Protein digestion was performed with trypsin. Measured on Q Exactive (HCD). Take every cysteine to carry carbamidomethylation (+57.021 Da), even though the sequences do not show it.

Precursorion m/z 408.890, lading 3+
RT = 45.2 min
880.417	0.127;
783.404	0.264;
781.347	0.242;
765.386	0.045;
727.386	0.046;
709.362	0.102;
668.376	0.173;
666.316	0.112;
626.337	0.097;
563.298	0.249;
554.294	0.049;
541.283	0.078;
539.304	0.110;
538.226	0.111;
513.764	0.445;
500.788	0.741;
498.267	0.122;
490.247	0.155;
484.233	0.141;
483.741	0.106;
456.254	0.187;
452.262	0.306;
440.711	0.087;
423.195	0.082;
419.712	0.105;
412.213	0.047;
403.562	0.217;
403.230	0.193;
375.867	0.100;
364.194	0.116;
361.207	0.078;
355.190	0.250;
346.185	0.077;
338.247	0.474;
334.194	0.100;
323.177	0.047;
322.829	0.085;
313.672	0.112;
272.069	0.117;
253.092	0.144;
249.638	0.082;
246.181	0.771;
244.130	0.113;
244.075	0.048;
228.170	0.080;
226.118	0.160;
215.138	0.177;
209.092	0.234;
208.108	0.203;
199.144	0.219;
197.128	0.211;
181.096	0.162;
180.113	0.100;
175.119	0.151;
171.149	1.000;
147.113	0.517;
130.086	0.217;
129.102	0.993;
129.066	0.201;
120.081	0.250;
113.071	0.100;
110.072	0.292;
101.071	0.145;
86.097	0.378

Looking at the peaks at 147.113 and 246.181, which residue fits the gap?
gap=99.068; residue=valine (V); residue mass=99.068

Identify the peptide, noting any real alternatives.
VVDKDGIHDVK
Match confidence: 99%
Other possibilities: nothing close

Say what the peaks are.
{"171.149": "a2", "129.102": "y1-H2O", "246.181": "y2", "147.113": "y1", "513.764": "y9++", "86.097": "immonium L/I", "110.072": "immonium H", "783.404": "y7", "563.298": "y10++", "199.144": "b2", "130.086": "y1-NH3", "456.254": "y8++", "668.376": "y6", "490.247": "b9++", "498.267": "y4", "375.867": "y10+++", "423.195": "internal DGIH", "249.638": "y4++", "228.170": "y2-H2O", "361.207": "y3", "554.294": "y10-H2O++", "727.386": "b7", "765.386": "y7-H2O"}